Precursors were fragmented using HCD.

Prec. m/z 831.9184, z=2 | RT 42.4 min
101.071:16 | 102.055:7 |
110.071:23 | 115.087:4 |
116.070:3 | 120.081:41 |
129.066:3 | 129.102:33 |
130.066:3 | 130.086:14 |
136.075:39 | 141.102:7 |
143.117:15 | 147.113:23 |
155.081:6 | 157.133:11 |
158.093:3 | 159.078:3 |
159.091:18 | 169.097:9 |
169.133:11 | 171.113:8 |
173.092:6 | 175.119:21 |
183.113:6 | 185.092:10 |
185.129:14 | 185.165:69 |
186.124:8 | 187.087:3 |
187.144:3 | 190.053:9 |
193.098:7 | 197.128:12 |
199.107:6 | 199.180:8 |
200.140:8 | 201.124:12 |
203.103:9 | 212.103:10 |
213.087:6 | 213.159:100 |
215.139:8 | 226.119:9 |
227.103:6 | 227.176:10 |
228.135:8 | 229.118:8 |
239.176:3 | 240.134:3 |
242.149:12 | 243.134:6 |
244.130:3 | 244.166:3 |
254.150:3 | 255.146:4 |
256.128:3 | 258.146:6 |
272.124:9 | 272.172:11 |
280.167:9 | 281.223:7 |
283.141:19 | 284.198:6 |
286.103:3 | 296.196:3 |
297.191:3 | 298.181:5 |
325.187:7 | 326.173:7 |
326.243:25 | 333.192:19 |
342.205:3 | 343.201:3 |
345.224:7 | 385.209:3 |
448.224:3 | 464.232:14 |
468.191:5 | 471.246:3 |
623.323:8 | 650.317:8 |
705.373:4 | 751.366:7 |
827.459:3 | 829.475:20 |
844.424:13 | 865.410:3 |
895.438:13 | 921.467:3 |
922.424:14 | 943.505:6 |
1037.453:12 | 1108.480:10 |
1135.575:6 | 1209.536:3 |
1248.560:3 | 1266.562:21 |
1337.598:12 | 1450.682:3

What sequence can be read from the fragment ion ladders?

Precursor m/z = 831.9184, charge = 2+, neutral mass = 1661.822 Da.

Series: y; read from: C-terminus; start: water plus a proton (19.018):
y1 147.113: +128.095 = K
y2 333.192: +186.079 = W
y3 464.232: +131.040 = M
y4 650.317: +186.085 = W
y5 751.366: +101.049 = T
y6 865.410: +114.044 = N
y7 922.424: +57.014 = G
y8 1037.453: +115.029 = D
y9 1108.480: +71.027 = A
y10 1209.536: +101.056 = T
y11 1266.562: +57.026 = G
y12 1337.598: +71.036 = A
y13 1450.682: +113.084 = L/I
From the final y ion to the full peptide (MH+): 212.15 = a gap, perhaps L/I + V

b series, N-terminal residue first, counted from a proton (1.007):
b2 213.159: +212.152 = a gap, perhaps L/I + V
b3 326.243: +113.084 = L/I

Together the steps give [gap 212.152]LAGTADGNTWMWK, with each open stretch written as its mass. L is written for L/I.

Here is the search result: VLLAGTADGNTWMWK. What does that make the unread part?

VL accounts for the 212.152 gap (calc. 212.152).
The whole peptide comes to 1661.824 Da, against 1661.822 measured.

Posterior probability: 99%
Marked peaks:
* 129.102 = y1-H2O
* 130.086 = y1-NH3
* 147.113 = y1
* 159.091 = imm(W)
* 185.165 = a2
* 213.159 = b2
* 242.149 = internal-LAG
* 326.243 = b3
* 333.192 = y2
* 343.201 = internal-LAGT
* 464.232 = y3
* 650.317 = y4
* 751.366 = y5
* 865.410 = y6
* 922.424 = y7
* 1037.453 = y8
* 1108.480 = y9
* 1209.536 = y10
* 1248.560 = y11-H2O
* 1266.562 = y11
* 1337.598 = y12
* 1450.682 = y13